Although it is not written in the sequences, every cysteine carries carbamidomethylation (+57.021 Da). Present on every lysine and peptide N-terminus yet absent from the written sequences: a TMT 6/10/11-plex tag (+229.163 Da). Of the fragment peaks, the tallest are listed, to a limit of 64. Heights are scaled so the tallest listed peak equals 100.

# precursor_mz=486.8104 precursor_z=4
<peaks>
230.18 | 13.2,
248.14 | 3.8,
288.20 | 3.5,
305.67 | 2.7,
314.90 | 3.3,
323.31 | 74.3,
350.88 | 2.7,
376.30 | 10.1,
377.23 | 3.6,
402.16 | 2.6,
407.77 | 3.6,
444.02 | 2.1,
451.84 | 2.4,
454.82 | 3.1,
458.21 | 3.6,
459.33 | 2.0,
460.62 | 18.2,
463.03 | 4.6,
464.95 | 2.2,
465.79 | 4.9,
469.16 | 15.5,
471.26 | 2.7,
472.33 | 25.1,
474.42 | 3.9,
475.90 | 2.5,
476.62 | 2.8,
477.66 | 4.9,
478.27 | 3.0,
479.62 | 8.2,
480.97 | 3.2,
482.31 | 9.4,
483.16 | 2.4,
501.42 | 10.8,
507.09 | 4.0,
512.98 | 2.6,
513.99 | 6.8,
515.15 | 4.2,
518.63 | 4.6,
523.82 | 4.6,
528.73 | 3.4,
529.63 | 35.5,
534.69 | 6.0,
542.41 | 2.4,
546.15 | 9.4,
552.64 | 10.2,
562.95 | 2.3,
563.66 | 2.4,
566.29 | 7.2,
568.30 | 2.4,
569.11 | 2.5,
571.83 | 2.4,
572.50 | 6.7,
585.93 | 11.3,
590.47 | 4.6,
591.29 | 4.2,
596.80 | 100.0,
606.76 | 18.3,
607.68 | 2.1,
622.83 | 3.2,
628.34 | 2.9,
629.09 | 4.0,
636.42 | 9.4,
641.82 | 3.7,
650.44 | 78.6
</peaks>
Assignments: y1 376.30, y3^2+ 323.31, y6^2+ 501.42, b4^2+ 472.33, b6^2+ 585.93, b7^2+ 650.44, parent-H2O^4+ 482.31, y1 13C 377.23
Proposed sequence: LKNELNELRK
How sure: 0.99
Mods: only the fixed ones; Molecular formula: C78[13C]12H157N20[15N]3O23; Theoretical neutral mass: 1943.2136 Da; Matched intensity: 36%; Backbone bonds with an ion: 4 of 9; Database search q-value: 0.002

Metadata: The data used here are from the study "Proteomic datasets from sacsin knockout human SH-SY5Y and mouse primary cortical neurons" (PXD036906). Sample origin: Mus musculus. Enzymatic digestion was performed using trypsin. Ion dissociation was performed by CID. Fragment m/z values are accurate only to about 0.5.